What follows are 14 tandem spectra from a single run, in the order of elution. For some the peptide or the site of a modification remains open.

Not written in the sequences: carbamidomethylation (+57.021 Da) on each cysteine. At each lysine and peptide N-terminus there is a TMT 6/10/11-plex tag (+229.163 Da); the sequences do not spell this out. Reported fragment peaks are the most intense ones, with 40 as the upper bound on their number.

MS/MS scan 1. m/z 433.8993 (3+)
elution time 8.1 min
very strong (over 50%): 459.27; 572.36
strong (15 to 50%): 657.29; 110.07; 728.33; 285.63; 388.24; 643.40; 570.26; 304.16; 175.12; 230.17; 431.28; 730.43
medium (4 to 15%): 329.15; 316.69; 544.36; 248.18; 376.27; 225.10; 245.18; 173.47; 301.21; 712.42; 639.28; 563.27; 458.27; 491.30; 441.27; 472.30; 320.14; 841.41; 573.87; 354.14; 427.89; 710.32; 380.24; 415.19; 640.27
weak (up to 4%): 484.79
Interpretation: ASALASHEER (high, 99%)
Precursor error: -1.6 ppm; Bonds covered: 8 of 9; Organism: Chaetomium thermophilum
Fragment matches: 110.07 = immonium H | 175.12 = y1 | 225.10 = internal SH | 230.17 = whole tag | 285.63 = y4²⁺ | 301.21 = b1 | 304.16 = y2 | 320.14 = y5-H2O²⁺ | 329.15 = y5²⁺ | 354.14 = internal SHE | 388.24 = b2 | 415.19 = y3-H2O | 427.89 = precursor-H2O³⁺ | 431.28 = a3 | 441.27 = b3-H2O | 459.27 = b3 | 544.36 = a4 | 570.26 = y4 | 572.36 = b4 | 639.28 = y5-H2O | 640.27 = y5-NH3 | 643.40 = b5 | 657.29 = y5 | 710.32 = y6-H2O | 712.42 = b6-H2O | 728.33 = y6 | 730.43 = b6 | 841.41 = y7

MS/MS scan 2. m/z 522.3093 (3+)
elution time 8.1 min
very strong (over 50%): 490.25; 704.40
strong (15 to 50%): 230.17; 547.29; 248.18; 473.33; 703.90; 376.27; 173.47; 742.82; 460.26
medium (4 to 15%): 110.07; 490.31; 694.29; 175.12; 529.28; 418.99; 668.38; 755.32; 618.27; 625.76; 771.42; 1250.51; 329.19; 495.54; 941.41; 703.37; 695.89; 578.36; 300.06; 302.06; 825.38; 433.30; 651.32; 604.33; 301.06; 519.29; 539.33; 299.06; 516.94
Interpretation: EESKGAEK (fairly high, 90%)
Precursor error: -1.0 ppm; Bonds covered: 2 of 7; Organism: Chaetomium thermophilum
Fragment matches: 230.17 = whole tag | 376.27 = y1 | 460.26 = a2 | 539.33 = y6²⁺ | 547.29 = a3

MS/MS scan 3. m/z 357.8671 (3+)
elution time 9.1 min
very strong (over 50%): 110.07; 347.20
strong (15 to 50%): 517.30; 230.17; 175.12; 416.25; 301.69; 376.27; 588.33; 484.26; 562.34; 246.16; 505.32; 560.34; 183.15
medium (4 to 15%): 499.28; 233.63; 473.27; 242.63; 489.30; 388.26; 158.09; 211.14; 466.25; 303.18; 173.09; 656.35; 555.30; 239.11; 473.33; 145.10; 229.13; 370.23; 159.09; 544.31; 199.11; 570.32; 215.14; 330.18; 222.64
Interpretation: WTAHTAR (high, 99%)
Precursor error: -2.7 ppm; Bonds covered: 6 of 6; Organism: Chaetomium thermophilum
Fragment matches: 110.07 = immonium H | 145.10 = internal TA-CO | 158.09 = y1-NH3 | 159.09 = immonium W | 173.09 = internal TA | 175.12 = y1 | 229.13 = y2-NH3 | 230.17 = whole tag | 233.63 = y4-H2O²⁺ | 239.11 = internal HT | 242.63 = y4²⁺ | 246.16 = y2 | 330.18 = y3-NH3 | 347.20 = y3 | 388.26 = a1 | 416.25 = b1 | 466.25 = y4-H2O | 484.26 = y4 | 489.30 = a2 | 499.28 = b2-H2O | 517.30 = b2 | 555.30 = y5 | 560.34 = a3 | 570.32 = b3-H2O | 588.33 = b3 | 656.35 = y6

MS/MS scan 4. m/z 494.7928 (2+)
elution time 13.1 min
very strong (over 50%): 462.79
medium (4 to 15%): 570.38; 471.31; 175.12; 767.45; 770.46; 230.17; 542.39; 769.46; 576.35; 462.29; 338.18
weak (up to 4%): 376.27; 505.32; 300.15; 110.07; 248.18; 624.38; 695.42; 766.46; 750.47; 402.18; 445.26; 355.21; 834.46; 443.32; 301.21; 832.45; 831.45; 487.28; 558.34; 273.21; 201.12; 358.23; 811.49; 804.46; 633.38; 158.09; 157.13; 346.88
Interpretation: AGLVPM[Oxidation]R (high, 98%)
Precursor error: -2.8 ppm; Bonds covered: 5 of 6; Organism: Chaetomium thermophilum
Fragment matches: 158.09 = y1-NH3 | 175.12 = y1 | 230.17 = whole tag | 273.21 = a1 | 301.21 = b1 | 355.21 = y3-CH4SO | 358.23 = b2 | 402.18 = y3-NH3 | 443.32 = a3 | 462.79 = precursor-CH4SO²⁺ | 471.31 = b3 | 542.39 = a4 | 570.38 = b4 | 624.38 = y6-CH4SO | 750.47 = b6-CH4SO

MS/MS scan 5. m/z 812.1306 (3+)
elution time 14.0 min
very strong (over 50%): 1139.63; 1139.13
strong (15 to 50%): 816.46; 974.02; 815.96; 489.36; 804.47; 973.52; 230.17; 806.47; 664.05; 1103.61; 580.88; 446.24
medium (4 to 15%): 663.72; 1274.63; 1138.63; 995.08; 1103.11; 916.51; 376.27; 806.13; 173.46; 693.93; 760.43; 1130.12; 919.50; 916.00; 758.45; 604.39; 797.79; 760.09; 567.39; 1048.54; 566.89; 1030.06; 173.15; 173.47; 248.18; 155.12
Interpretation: TDKKPEEDAEDLK (high, 99%)
Precursor error: -3.1 ppm; Bonds covered: 8 of 12; Organism: Chaetomium thermophilum
Fragment matches: 230.17 = whole tag | 376.27 = y1 | 446.24 = b2 | 489.36 = y2 | 580.88 = b4²⁺ | 604.39 = y3 | 663.72 = y11³⁺ | 664.05 = y11³⁺ iso1 | 693.93 = b6²⁺ | 758.45 = b7²⁺ | 804.47 = y5 | 806.13 = precursor-H2O³⁺ | 806.47 = precursor-H2O³⁺ iso1 | 815.96 = b8²⁺ | 816.46 = b8²⁺ iso1 | 916.00 = b10²⁺ | 916.51 = b10²⁺ iso1 | 919.50 = y6 | 973.52 = b11²⁺ | 974.02 = b11²⁺ iso1 | 995.08 = y11²⁺ | 1030.06 = b12²⁺ | 1048.54 = y7 | 1274.63 = y9

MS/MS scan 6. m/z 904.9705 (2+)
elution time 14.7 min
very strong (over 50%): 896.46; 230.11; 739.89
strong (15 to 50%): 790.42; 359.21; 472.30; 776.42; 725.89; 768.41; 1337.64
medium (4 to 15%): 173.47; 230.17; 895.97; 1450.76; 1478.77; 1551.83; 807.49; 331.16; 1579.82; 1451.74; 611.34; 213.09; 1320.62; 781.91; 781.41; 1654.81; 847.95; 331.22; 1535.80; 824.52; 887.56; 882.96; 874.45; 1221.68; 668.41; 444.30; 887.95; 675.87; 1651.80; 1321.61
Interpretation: ELPVRPNGEAGETPN (high, 99%)
Precursor error: -0.2 ppm; Bonds covered: 7 of 14; Organism: Chaetomium thermophilum
Fragment matches: 213.09 = y2-NH3 | 230.11 = y2 | 230.17 = whole tag | 331.16 = y3 | 331.22 = a1 | 359.21 = b1 | 444.30 = a2 | 472.30 = b2 | 611.34 = b9²⁺ | 668.41 = b4 | 739.89 = b12²⁺ | 781.41 = b13-H2O²⁺ | 781.91 = b13-H2O²⁺ iso1 | 790.42 = b13²⁺ | 807.49 = b5-NH3 | 824.52 = b5 | 895.97 = precursor-H2O²⁺ | 896.46 = precursor-NH3²⁺ | 1221.68 = b9 | 1320.62 = y13-NH3 | 1337.64 = y13 | 1478.77 = b12 | 1551.83 = a13 | 1579.82 = b13

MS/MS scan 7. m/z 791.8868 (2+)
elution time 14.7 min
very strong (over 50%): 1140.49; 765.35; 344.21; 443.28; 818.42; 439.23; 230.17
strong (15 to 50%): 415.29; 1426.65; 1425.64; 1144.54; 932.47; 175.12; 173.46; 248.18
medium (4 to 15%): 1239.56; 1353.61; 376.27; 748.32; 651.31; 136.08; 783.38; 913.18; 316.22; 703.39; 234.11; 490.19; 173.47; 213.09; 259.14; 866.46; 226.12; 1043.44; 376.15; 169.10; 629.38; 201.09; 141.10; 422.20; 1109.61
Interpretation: NVPYDNPDYTR (high, 99%)
Precursor error: -2.3 ppm; Bonds covered: 8 of 10; Organism: Chaetomium thermophilum
Fragment matches: 136.08 = immonium Y | 175.12 = y1 | 213.09 = internal PD | 230.17 = whole tag | 259.14 = y2-NH3 | 316.22 = a1 | 344.21 = b1 | 376.15 = internal PYD | 415.29 = a2 | 422.20 = y3-NH3 | 439.23 = y3 | 443.28 = b2 | 490.19 = internal PYDN | 651.31 = y5 | 703.39 = b4 | 748.32 = y6-NH3 | 765.35 = y6 | 783.38 = precursor-NH3²⁺ | 818.42 = b5 | 932.47 = b6 | 1043.44 = y8 | 1140.49 = y9 | 1144.54 = b8 | 1239.56 = y10

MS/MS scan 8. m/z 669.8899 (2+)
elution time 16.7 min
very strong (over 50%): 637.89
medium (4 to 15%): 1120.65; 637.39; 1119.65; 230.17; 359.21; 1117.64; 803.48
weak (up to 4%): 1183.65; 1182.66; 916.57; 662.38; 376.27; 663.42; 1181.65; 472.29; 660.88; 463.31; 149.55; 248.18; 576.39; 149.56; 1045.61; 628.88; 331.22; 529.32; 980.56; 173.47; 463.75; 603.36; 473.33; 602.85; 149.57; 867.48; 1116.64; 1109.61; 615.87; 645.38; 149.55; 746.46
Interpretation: ELGM[Oxidation]SLSK (fairly high, 90%)
Precursor error: +1.7 ppm; Bonds covered: 7 of 7; Organism: Chaetomium thermophilum
Fragment matches: 230.17 = whole tag | 331.22 = a1 | 359.21 = b1 | 376.27 = y1 | 463.31 = y2 | 472.29 = b2 | 529.32 = b3 | 576.39 = y3 | 637.89 = precursor-CH4SO²⁺ | 660.88 = precursor-H2O²⁺ | 663.42 = y4 | 746.46 = y5-CH4SO | 803.48 = y6-CH4SO | 867.48 = y6 | 916.57 = y7-CH4SO | 980.56 = y7

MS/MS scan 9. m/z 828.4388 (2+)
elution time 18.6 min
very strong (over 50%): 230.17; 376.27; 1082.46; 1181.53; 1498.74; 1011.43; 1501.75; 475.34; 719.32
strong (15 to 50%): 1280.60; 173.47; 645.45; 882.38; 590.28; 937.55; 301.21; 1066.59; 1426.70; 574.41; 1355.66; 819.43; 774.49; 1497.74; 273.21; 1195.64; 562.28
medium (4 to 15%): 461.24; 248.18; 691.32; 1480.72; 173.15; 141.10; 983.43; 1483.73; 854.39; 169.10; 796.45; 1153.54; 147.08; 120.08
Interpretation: ACEEYEAVVK (high, 99%)
Precursor error: -0.7 ppm; Bonds covered: 9 of 9; Organism: Chaetomium thermophilum
Fragment matches: 230.17 = whole tag | 273.21 = a1 | 301.21 = b1 | 376.27 = y1 | 461.24 = b2 | 475.34 = y2 | 562.28 = a3 | 574.41 = y3 | 590.28 = b3 | 645.45 = y4 | 691.32 = a4 | 719.32 = b4 | 774.49 = y5 | 819.43 = precursor-H2O²⁺ | 854.39 = a5 | 882.38 = b5 | 937.55 = y6 | 983.43 = a6 | 1011.43 = b6 | 1066.59 = y7 | 1082.46 = b7 | 1153.54 = a8 | 1181.53 = b8 | 1195.64 = y8 | 1280.60 = b9 | 1355.66 = y9

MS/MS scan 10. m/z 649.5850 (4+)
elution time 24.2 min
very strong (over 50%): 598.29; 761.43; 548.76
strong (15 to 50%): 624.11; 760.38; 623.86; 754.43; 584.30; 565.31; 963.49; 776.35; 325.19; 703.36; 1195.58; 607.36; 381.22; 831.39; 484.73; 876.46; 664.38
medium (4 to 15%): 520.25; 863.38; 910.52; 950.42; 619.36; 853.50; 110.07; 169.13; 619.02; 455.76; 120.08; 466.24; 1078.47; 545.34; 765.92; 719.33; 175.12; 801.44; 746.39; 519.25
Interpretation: DLEEDHAGVPLNISDPVVQYR (high, 99%)
Precursor error: -2.7 ppm; Bonds covered: 14 of 20; Organism: Chaetomium thermophilum
Fragment matches: 110.07 = immonium H | 175.12 = y1 | 325.19 = internal PLN | 381.22 = y6²⁺ | 466.24 = y3 | 484.73 = b6²⁺ | 520.25 = b7²⁺ | 548.76 = b8²⁺ | 565.31 = y4 | 598.29 = b9²⁺ | 664.38 = y5 | 703.36 = b11²⁺ | 760.38 = b12²⁺ | 761.43 = y6 | 831.39 = b5 | 876.46 = y7 | 963.49 = y8 | 1195.58 = b9

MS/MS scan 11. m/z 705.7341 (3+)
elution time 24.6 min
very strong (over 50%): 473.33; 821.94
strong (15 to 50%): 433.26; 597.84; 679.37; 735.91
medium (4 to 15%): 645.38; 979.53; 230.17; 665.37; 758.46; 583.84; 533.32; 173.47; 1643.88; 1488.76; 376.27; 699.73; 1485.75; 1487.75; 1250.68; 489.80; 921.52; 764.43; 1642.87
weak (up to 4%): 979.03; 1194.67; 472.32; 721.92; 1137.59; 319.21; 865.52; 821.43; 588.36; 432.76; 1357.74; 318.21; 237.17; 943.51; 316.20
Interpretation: YKDISEYLGDPK (high, 99%)
Precursor error: -3.0 ppm; Bonds covered: 9 of 11; Organism: Chaetomium thermophilum
Fragment matches: 230.17 = whole tag | 237.17 = y2²⁺ | 376.27 = y1 | 433.26 = b3²⁺ | 473.33 = y2 | 489.80 = b4²⁺ | 533.32 = b5²⁺ | 588.36 = y3 | 597.84 = b6²⁺ | 645.38 = y4 | 679.37 = b7²⁺ | 699.73 = precursor-H2O³⁺ | 735.91 = b8²⁺ | 758.46 = y5 | 764.43 = b9²⁺ | 821.94 = b10²⁺ | 865.52 = b3 | 921.52 = y6 | 1137.59 = y8 | 1194.67 = b6 | 1250.68 = y9 | 1357.74 = b7 | 1642.87 = b10 | 1643.88 = b10 iso1

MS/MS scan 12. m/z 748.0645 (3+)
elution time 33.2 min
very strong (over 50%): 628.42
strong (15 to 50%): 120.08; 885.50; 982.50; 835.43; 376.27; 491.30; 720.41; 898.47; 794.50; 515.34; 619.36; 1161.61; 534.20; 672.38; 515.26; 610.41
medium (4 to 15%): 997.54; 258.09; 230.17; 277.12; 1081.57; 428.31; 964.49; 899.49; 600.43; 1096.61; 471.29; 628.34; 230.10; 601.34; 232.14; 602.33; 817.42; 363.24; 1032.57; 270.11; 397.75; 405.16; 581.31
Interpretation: VVSLPCFEVFDTQDK (high, 99%)
Precursor error: -1.8 ppm; Bonds covered: 12 of 14; Organism: Chaetomium thermophilum
Fragment matches: 120.08 = immonium F | 230.10 = internal PC-CO | 230.17 = whole tag | 258.09 = internal PC | 277.12 = internal FE | 376.27 = y1 | 405.16 = internal PCF | 428.31 = b2 | 491.30 = y2 | 515.34 = b3 | 534.20 = internal PCFE | 600.43 = a4 | 602.33 = y3-NH3 | 610.41 = b4-H2O | 619.36 = y3 | 628.42 = b4 | 720.41 = y4 | 817.42 = y5-H2O | 835.43 = y5 | 885.50 = b6 | 964.49 = y6-H2O | 982.50 = y6 | 1032.57 = b7 | 1081.57 = y7 | 1161.61 = b8

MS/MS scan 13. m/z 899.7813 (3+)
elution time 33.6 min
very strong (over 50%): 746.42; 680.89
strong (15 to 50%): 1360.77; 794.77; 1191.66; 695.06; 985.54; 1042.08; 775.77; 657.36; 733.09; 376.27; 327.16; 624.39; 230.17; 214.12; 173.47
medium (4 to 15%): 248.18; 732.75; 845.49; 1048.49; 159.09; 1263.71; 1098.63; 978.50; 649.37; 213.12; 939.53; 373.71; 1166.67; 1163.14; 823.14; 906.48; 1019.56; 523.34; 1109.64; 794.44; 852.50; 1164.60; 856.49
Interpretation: NNCTETVWLWSVGTNISAPYR (low, 60%)
Fragment matches: 159.09 = immonium W | 230.17 = whole tag | 978.50 = y9 | 1048.49 = b7 | 1164.60 = y11

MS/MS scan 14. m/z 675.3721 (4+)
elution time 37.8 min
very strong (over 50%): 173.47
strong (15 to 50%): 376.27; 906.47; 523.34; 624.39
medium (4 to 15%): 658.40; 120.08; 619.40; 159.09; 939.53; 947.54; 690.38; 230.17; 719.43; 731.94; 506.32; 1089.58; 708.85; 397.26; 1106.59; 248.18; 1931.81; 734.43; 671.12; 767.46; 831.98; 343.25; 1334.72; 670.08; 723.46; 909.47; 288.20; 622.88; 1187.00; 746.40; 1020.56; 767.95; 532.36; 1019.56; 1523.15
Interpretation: LYLDDGISLNQQGITDVTFK (high, 99%)
Precursor error: -1.4 ppm; Bonds covered: 12 of 19; Organism: Chaetomium thermophilum
Fragment matches: 120.08 = immonium F | 230.17 = whole tag | 343.25 = b1 | 376.27 = y1 | 506.32 = b2 | 523.34 = y2 | 619.40 = b3 | 624.39 = y3 | 671.12 = precursor-NH3⁴⁺ | 723.46 = y4 | 734.43 = b4 | 906.47 = b6 | 939.53 = y6 | 1019.56 = b7 | 1020.56 = b7 iso1 | 1106.59 = b8

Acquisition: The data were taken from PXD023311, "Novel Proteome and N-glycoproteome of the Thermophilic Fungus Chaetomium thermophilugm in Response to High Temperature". Species of origin: Thermochaetoides thermophila. The sample: strain: CGMCC 3.17990; material: mycelium; medium: CCM medium; time: 3 days growth; temperature: 30, 50 and 55 °C mixed in one TMT set; fraction: 5. Enzymatic digestion was performed using trypsin. Fragmentation by HCD; spectra measured on Q Exactive Plus.